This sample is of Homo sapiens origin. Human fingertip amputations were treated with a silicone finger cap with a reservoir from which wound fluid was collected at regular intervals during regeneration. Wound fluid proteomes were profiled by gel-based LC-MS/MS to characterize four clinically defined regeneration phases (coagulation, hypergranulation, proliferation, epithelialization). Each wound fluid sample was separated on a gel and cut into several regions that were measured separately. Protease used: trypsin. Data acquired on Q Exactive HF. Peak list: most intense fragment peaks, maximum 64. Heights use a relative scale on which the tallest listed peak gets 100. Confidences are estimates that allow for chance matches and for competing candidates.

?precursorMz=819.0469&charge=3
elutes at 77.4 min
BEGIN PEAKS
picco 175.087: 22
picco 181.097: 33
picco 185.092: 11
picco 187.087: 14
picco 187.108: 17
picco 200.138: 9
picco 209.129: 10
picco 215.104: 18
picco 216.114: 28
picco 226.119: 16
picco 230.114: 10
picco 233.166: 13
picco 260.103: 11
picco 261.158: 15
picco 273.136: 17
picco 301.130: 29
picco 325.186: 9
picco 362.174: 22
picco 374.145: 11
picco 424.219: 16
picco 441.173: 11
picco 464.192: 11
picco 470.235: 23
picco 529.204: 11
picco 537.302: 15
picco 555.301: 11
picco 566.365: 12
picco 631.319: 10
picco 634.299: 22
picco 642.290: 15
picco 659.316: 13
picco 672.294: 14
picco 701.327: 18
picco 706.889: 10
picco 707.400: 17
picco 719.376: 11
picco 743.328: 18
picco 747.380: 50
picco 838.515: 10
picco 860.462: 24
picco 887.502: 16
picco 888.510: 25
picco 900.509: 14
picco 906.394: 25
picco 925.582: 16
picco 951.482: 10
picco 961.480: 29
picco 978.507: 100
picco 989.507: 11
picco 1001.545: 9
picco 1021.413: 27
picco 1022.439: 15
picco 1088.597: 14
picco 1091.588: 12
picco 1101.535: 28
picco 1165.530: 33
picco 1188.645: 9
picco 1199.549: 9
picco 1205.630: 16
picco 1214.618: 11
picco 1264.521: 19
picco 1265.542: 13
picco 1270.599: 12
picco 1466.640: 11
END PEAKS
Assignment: HYYIGIIETTWD[Carbamidomethyl]YASDHGEK (weak)
Measured neutral mass: 2454.119 Da
Peak identities: 470.235 y4+; 672.294 y6+; 743.328 y7+; 906.394 y8+; 1264.521 y10+; 301.130 b2+; 464.192 b3+; 634.299 b5+; 747.380 b6+; 860.462 b7+; 989.507 b8+; 273.136 a2+